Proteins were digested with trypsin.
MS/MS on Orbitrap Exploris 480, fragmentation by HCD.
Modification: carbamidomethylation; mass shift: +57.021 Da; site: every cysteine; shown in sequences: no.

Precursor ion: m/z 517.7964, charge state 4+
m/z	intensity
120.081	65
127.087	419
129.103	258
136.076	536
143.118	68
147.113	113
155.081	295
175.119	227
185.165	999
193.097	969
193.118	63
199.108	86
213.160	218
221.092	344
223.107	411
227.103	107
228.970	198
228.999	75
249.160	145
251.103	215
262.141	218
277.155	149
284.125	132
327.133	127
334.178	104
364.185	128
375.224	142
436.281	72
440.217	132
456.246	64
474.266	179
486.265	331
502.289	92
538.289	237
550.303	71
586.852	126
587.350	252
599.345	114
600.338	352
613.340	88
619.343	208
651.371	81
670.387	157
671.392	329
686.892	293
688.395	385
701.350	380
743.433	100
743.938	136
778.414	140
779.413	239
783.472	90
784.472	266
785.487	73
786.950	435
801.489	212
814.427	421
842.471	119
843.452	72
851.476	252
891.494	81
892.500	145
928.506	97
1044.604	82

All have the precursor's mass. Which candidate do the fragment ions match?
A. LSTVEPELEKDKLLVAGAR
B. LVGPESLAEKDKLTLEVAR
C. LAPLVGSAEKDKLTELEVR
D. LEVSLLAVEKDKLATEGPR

Best fit: B

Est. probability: 0.99
Peak assignments:
mz,ion
185.165,a(2)
786.950,y(14)^2+
688.395,y(6)
600.338,y(16)^3+
686.892,y(12)^2+
587.350,y(5)
851.476,y(15)^2+
175.119,y(1)
213.160,b(2)
801.489,y(7)
619.343,y(17)^3+
474.266,y(4)
670.387,y(6)-18
743.938,y(13)^2+ iso1
284.125,internal GPE
586.852,y(10)^2+
842.471,y(15)-18^2+
743.433,y(13)^2+
928.506,y(17)^2+
783.472,y(7)-18
1044.604,y(9)
651.371,y(11)^2+